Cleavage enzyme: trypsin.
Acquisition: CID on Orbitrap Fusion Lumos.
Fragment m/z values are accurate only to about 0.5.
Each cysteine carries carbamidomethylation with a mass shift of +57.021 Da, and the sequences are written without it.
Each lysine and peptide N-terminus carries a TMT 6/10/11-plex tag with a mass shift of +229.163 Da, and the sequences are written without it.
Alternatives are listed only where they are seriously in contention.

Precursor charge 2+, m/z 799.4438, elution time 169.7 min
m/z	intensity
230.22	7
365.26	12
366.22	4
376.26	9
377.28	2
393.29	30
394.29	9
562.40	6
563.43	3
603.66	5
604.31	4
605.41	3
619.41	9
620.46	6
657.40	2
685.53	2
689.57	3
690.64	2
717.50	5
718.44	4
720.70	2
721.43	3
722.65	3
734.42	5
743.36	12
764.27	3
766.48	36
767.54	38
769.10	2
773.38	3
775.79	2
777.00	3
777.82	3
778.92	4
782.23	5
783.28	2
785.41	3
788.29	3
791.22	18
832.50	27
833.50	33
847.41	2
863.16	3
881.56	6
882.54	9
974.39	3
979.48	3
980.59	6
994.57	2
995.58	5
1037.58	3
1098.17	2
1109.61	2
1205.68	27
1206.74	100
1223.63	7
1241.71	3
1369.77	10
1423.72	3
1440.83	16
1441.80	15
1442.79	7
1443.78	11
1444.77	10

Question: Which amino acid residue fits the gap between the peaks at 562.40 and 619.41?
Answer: Gap of 57.01 observed, consistent with residue mass 57.02 for glycine (G).

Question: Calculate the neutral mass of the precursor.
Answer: (m/z − 1.00728) × 2 = 1596.873 Da.

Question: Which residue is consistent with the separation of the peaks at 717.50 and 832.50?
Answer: Gap 115.00: aspartate (D), residue mass 115.03.

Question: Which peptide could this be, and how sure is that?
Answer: {"YPNLDFGWK": 0.99}

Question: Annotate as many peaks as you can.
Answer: y1 = 376.26; y2 = 562.40; y3 = 619.41; y4 = 766.48; y5 = 881.56; y6 = 994.57; y8 = 1205.68; b1 = 393.29; b3 = 604.31; b4 = 717.50; b5 = 832.50; b6 = 979.48; a1 = 365.26; precursor-NH3^2 = 791.22; y1+i = 377.28; b1+i = 394.29

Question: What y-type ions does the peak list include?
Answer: y1, y2, y3, y4, y5, y6 and y8.

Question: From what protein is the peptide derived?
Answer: Endoribonuclease Dicer (DICER1, Q9UPY3), residues 1091 to 1099.

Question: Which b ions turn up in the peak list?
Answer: b1, b3, b4, b5 and b6.